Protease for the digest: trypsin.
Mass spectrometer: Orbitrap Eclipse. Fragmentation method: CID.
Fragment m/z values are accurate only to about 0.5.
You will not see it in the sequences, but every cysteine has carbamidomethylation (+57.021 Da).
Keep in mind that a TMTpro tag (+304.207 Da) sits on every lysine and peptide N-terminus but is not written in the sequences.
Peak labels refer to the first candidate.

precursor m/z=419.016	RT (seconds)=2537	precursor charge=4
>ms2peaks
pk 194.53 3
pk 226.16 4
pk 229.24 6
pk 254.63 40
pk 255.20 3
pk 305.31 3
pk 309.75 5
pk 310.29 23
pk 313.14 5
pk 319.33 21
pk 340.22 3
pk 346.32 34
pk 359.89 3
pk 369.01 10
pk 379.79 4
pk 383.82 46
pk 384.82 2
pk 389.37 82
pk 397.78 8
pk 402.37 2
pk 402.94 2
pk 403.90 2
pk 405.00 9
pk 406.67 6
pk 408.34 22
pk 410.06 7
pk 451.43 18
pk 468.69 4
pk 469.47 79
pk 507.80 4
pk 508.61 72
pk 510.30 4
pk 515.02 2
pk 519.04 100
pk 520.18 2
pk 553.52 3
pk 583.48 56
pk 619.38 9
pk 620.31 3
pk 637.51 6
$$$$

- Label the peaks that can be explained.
  451.43 [y1 +K]; 508.61 [y2 +G]; 637.51 [y3 +E]; 319.33 [y3²⁺]; 369.01 [y4²⁺ +V]; 405.00 [b2²⁺ +KA]; 519.04 [b4²⁺ +EV]; 583.48 [b5²⁺ +E]; 619.38 [y3-H2O]; 620.31 [y3-H2O iso1]

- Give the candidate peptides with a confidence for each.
  KAEVEGK
Confidence: confident, 98%

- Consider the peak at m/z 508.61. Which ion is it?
  m/z: 508.61 | Ion: y2 | Description: the last 2 residues (GK), charge 1+